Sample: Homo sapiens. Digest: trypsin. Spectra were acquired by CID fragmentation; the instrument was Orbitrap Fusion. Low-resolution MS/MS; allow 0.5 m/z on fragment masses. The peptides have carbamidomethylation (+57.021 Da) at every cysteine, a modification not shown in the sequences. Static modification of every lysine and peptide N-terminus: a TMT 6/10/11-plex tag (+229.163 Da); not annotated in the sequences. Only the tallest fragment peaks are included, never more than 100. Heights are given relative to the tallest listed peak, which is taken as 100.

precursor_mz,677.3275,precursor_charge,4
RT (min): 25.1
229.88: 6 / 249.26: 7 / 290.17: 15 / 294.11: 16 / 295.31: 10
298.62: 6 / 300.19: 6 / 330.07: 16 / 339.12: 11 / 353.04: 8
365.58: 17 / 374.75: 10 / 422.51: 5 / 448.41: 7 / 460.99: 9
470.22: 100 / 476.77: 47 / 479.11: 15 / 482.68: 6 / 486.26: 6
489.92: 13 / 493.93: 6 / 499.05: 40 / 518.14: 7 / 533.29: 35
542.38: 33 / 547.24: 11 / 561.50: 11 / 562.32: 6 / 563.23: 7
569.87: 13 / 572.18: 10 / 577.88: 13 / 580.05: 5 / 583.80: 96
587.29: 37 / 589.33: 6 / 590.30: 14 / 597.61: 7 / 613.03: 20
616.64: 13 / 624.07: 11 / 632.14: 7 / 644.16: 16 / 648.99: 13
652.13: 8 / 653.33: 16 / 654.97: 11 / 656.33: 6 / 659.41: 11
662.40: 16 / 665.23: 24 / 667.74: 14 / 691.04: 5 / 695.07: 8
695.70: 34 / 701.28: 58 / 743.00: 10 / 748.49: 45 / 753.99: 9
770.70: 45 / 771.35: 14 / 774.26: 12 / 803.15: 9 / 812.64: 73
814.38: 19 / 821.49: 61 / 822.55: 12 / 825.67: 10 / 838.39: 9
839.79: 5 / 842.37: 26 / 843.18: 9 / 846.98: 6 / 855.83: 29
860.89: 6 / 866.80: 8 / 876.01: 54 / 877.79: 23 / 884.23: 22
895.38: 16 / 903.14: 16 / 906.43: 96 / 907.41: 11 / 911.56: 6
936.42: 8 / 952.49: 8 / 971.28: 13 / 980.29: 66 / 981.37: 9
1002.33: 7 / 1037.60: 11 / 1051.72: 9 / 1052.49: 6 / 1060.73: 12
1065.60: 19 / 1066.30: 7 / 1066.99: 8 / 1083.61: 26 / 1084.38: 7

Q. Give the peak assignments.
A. y2 290.17 | y9++ 470.22 | y10++ 499.05 | y11++ 542.38 | y5 587.29 | b3 590.30 | b4-H2O 659.41 | b5 748.49 | y15++ 770.70 | b13++ 812.64 | y16++ 821.49 | y8 842.37 | y8 13C 843.18 | b14-H2O++ 846.98 | b6 895.38 | y18++ 906.43 | b7 952.49 | y19++ 980.29 | b19-H2O++ 1051.72 | b19++ 1060.73 | b8 1065.60 | y11 1083.61

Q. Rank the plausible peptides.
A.
#1 NVM[+15.9949]SAFGLTDDQVSGPPSAPAEDR [firm]